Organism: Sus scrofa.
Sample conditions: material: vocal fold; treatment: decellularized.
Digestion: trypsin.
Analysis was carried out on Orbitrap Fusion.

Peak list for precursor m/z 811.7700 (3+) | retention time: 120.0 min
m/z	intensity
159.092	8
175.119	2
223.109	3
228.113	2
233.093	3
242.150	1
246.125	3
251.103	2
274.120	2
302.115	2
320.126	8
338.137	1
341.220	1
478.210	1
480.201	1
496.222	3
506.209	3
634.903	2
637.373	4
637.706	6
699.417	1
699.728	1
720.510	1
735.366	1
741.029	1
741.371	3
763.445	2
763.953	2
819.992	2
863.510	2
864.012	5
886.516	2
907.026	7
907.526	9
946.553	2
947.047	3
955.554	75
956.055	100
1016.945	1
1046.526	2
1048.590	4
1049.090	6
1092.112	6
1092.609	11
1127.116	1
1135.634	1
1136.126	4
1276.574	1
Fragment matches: 159.092 (immonium W) | 175.119 (y1) | 223.109 (a2) | 233.093 (b2-H2O) | 242.150 (internal LQ) | 246.125 (internal SW-CO) | 251.103 (b2) | 274.120 (internal SW) | 320.126 (b3-H2O) | 338.137 (b3) | 506.209 (b4-H2O) | 634.903 (y11++) | 699.417 (y12++) | 763.445 (y13++) | 763.953 (y13++ isotope) | 819.992 (y14++) | 863.510 (y15++) | 864.012 (y15++ isotope) | 886.516 (y8) | 907.026 (y16++) | 907.526 (y16++ isotope) | 946.553 (y17-H2O++) | 947.047 (y17-NH3++) | 955.554 (y17++) | 956.055 (y17++ isotope) | 1048.590 (y18++) | 1049.090 (y18++ isotope) | 1092.112 (y19++) | 1092.609 (y19++ isotope) | 1127.116 (y20-NH3++) | 1135.634 (y20++)
Best hit: YSSWPSSLQELLRPTFPGVIR, 0.99
Modifications: none; Elemental formula: C113H173N29O31; Calculated monoisotopic mass: 2432.2852 Da; Precursor neutral mass: 2432.288 Da